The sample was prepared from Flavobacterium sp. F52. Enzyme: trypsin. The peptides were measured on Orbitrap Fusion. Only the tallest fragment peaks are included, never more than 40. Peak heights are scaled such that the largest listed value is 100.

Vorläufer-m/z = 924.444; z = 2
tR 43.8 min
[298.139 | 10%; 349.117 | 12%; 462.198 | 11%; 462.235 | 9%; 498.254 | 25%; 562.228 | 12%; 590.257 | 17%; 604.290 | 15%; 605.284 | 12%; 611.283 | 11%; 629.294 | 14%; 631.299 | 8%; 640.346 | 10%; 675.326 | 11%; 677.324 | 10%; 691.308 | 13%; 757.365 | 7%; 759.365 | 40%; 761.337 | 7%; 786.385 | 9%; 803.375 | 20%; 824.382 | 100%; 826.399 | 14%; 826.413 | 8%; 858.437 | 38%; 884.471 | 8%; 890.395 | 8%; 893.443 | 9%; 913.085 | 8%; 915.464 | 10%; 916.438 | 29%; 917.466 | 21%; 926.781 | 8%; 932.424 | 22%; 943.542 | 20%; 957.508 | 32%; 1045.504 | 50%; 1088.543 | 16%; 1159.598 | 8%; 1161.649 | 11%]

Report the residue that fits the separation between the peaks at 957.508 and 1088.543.
A residue mass of 131.040, that of methionine (M), matches the observed gap of 131.035.

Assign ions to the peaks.
462.235 is y3, 759.365 is y6, 858.437 is y7, 957.508 is y8, 1088.543 is y9, 824.382 is y14^2+, 498.254 is b5, 629.294 is b6, 611.283 is b6-H2O, 298.139 is int PEA

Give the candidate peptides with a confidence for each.
SLPEAMMMVVPEAWEK - 99%
Likely co-fragmented peptide: M(+15.99)NSLQTIIEQAWENR, 2+, precursor 924.95. Ions: 349.117 is b3, 462.198 is b4, 590.257 is b5, 691.308 is b6, 803.375 is y6, 932.424 is y7, 1045.504 is y8